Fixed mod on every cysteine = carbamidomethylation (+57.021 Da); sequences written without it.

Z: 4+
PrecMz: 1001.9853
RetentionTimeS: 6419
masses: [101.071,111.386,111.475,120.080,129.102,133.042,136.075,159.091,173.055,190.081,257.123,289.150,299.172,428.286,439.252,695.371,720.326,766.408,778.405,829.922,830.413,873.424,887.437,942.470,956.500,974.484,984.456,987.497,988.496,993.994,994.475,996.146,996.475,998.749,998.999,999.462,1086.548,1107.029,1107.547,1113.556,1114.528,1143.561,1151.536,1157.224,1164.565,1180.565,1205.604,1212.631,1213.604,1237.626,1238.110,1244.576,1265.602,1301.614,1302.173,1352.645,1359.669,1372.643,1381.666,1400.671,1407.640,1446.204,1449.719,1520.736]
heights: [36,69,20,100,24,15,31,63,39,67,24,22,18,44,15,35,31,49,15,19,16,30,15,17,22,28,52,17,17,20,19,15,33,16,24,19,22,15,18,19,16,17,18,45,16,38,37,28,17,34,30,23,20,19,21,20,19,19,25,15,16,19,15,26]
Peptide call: AGQPIEVAPSYVFLACNQCSSYITGQVLHPNGGTVVNG
How sure: probable, 90%
PTMs: only the fixed ones
Formula: C175H270N48O56S2
Calculated mass: 4003.9197 Da
Matched intensity: 31%
Peaks accounted for: 101.071 = a2 | 120.080 = F immonium | 133.042 = C(cam) immonium | 136.075 = Y immonium | 173.055 = y2-NH3 | 190.081 = y2 | 257.123 = b3 | 289.150 = y3 | 439.252 = PIEV internal | 695.371 = b7 | 766.408 = b8 | 1113.556 = b11 | 1151.536 = y22²⁺ | 1212.631 = b12 | 1359.669 = b13 | 1449.719 = y15

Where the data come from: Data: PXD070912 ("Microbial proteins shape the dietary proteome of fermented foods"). Bead-beating lysis in 5% SDS, S-Trap digestion with trypsin, 1 µg peptides on 75 cm PepMap C18 nanoLC, 140 min gradient, Orbitrap Exploris 480 DDA top-15. Sample conditions: material: tempeh; extract: SDS lysate, S-Trap tryptic peptides. enzyme=trypsin. Data were collected with HCD fragmentation on Orbitrap Exploris 480.